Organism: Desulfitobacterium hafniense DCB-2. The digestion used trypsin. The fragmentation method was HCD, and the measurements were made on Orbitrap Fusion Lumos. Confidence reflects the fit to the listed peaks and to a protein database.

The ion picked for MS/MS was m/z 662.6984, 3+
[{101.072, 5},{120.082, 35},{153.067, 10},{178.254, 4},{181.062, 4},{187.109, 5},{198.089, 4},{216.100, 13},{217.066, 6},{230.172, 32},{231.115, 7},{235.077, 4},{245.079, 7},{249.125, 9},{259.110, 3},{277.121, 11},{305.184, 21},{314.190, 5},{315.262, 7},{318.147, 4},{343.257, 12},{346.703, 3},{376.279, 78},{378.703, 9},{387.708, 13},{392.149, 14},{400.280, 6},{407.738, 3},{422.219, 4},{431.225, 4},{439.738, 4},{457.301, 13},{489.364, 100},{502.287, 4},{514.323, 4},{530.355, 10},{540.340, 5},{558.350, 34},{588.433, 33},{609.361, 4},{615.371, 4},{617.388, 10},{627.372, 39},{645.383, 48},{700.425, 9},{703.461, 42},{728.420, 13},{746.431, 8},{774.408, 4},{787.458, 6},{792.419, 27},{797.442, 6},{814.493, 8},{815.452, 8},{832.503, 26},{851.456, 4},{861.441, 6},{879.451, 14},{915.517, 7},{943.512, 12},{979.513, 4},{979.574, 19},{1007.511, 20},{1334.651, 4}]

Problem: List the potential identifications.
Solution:
* [TMT6plex]-IGGTSM[Oxidation]SQFEDVLK[TMT6plex] [high]

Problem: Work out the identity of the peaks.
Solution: 101.072 -> immonium Q, 120.082 -> immonium F, 198.089 -> internal SQ-H2O, 216.100 -> internal SQ, 217.066 -> internal SM[Oxidation]-H2O, 230.172 -> intact tag, 235.077 -> internal SM[Oxidation], 245.079 -> internal ED, 249.125 -> internal FE-CO, 259.110 -> internal FE-H2O, 277.121 -> internal FE, 315.262 -> a1, 343.257 -> b1, 376.279 -> y1, 392.149 -> internal FED, 400.280 -> b2, 457.301 -> b3, 489.364 -> y2, 530.355 -> a4, 540.340 -> b4-H2O, 558.350 -> b4, 588.433 -> y3, 617.388 -> a5, 627.372 -> b5-H2O, 645.383 -> b5, 703.461 -> y4, 728.420 -> b6-CH4SO, 774.408 -> b6-H2O, 792.419 -> b6, 814.493 -> y5-H2O, 815.452 -> b7-CH4SO, 832.503 -> y5, 851.456 -> a7, 861.441 -> b7-H2O, 879.451 -> b7, 943.512 -> b8-CH4SO, 979.513 -> a8, 979.574 -> y6, 1007.511 -> b8, 1334.651 -> b11-CH4SO

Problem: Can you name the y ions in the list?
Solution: y1, y2, y3, y4, y5 and y6.

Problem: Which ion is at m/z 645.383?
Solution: m/z 645.383, ion b5, the first 5 residues (IGGTS), charge 1+.

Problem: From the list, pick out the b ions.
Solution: b1, b2, b3, b4, b5, b6, b7 and b8.

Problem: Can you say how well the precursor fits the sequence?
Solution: The m/z should be 662.6921 in theory, so the error is +9.5 ppm.